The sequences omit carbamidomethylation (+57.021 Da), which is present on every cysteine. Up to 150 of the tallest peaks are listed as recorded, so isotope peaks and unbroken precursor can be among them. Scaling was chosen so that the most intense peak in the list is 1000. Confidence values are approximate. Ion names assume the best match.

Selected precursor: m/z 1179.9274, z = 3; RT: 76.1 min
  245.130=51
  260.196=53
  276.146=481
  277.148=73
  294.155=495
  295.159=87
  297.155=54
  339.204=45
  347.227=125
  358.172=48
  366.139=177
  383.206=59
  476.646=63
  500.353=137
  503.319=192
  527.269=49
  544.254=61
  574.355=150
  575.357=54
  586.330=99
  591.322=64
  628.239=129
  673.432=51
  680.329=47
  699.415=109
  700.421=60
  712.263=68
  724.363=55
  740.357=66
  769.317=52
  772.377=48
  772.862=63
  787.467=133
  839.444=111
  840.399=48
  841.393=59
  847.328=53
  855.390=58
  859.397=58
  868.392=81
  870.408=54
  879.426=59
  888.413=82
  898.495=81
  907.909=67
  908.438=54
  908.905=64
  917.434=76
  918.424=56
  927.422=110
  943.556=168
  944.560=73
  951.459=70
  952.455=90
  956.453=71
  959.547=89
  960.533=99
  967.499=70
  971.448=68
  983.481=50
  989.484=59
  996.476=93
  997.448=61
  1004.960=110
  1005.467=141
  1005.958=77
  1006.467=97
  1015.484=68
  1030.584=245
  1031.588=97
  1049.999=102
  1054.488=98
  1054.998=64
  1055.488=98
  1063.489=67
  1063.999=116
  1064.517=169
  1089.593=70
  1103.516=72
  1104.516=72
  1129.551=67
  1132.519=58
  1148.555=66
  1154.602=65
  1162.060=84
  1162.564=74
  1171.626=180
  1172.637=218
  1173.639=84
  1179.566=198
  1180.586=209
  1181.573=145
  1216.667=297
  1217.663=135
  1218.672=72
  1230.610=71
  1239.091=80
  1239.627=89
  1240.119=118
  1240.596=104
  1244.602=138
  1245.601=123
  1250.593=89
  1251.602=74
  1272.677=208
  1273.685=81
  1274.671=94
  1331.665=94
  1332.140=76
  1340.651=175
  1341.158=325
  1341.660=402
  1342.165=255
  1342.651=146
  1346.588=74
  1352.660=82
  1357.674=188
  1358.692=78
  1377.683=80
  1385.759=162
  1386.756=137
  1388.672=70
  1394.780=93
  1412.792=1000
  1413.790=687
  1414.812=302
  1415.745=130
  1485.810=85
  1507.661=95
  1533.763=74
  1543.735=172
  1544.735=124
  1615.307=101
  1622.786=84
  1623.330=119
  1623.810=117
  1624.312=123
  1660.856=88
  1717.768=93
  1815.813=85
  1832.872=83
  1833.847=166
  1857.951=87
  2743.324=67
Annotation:
| m/z | ion |
|---|---|
| 260.196 | y2 |
| 347.227 | y3 |
| 503.319 | y5 |
| 574.355 | y6 |
| 673.432 | y7 |
| 787.467 | y8 |
| 943.556 | y10 |
| 1030.584 | y11 |
| 1216.667 | y12 |
| 1412.792 | y14 |
| 1857.951 | y19 |
| 1622.786 | y31^2 |
| 294.155 | b3 |
| 591.322 | b6 |
| 888.413 | b8 |
| 1244.602 | b11 |
| 1357.674 | b12 |
| 1543.735 | b14 |
| 772.377 | b14^2 |
| 1063.489 | b20^2 |
| 1394.780 | y14-H2O |
| 276.146 | b3-H2O |
| 870.408 | b8-H2O |
| 927.422 | b9-H2O |
| 1004.960 | b19-H2O^2 |
| 1054.488 | b20-H2O^2 |
| 358.172 | internal-SGVN |
| 383.206 | internal-PVW |
| 277.148 | b3-H2O 13C |
| 295.159 | b3 13C |
| 575.357 | y6 13C |
| 944.560 | y10 13C |
| 1005.467 | b19-H2O^2 13C |
| 1031.588 | y11 13C |
| 1054.998 | b20-H2O^2 13C |
| 1063.999 | b20^2 13C |
| 1217.663 | y12 13C |
| 1218.672 | y12 13C2 |
| 1245.601 | b11 13C |
| 1413.790 | y14 13C |
| 1544.735 | b14 13C |
Proposed peptides:
1) GVHPLSCHGWILGEHGDSSVPVWSGVNVAGVSLK, very likely
Formula: C158H241N45O46S; Theoretical neutral mass: 3536.7623 Da; Explained intensity: 40%; Cleavages seen: 17 of 33; Observed mass: 3536.760 Da; Termini: one end was not made by the enzyme

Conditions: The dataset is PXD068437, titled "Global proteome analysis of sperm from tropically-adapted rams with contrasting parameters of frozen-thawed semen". The sample was prepared from Ovis aries. Sample conditions: strain: hair sheep. The digestion used trypsin. Analysis was carried out on Q Exactive Plus.